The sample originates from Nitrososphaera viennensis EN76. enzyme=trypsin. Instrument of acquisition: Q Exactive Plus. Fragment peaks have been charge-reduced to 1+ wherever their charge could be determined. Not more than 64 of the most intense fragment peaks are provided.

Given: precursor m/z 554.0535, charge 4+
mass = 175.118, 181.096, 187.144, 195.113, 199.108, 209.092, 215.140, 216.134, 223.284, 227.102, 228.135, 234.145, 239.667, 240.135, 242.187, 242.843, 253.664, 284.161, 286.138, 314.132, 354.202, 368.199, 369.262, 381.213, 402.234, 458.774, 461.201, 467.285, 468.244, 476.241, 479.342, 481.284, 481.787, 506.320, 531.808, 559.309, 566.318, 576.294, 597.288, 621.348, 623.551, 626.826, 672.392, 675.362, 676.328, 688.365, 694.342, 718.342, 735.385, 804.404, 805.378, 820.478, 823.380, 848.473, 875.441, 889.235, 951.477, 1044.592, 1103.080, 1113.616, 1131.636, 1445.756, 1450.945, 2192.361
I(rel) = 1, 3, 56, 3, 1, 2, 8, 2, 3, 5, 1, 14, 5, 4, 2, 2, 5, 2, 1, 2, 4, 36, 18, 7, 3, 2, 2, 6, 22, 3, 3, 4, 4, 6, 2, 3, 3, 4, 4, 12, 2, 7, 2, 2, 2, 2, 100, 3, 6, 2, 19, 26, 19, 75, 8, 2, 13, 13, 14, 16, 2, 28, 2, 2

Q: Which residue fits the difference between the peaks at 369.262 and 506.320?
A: They sit 137.058 apart, and that matches histidine (H) (residue mass 137.059).

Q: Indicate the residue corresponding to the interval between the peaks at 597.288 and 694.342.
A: Here the gap is 97.054, a match for proline (P) with its residue mass of 97.053.

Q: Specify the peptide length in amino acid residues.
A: 19 residues in total.

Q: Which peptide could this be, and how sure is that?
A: RVLHDNLITSIKEPESFSK - high, 99%

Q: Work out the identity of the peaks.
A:
- 187.14: internal IT-28
- 199.11: internal EP-28
- 209.09: internal EP-18
- 215.14: internal IT
- 216.13: y2-18
- 227.10: internal EP
- 228.14: internal NL
- 234.15: y2
- 242.19: internal IK
- 253.66: b4^2+
- 314.13: internal PES
- 368.20: b6^2+
- 369.26: b3
- 381.21: y3
- 461.20: internal PESF
- 468.24: y4
- 476.24: y8^2+
- 481.28: b8^2+
- 481.79: b8^2+ isotope
- 506.32: b4
- 531.81: b9^2+
- 566.32: b10-18^2+
- 576.29: y10^2+
- 597.29: y5
- 621.35: b5
- 626.83: y11^2+
- 676.33: y6-18
- 694.34: y6
- 735.39: b6
- 805.38: y7-18
- 820.48: a7
- 823.38: y7
- 848.47: b7
- 951.48: y8
- 1044.59: b9-18
- 1131.64: b10-18

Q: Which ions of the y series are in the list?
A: y2, y3, y4, y5, y6, y7, y8, y10 and y11.

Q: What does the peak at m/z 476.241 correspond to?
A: The peak at m/z 476.241 is y8^2+: the last 8 residues (KEPESFSK), charge 2+.

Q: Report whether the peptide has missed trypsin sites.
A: 2, C-terminal to R1 and K12.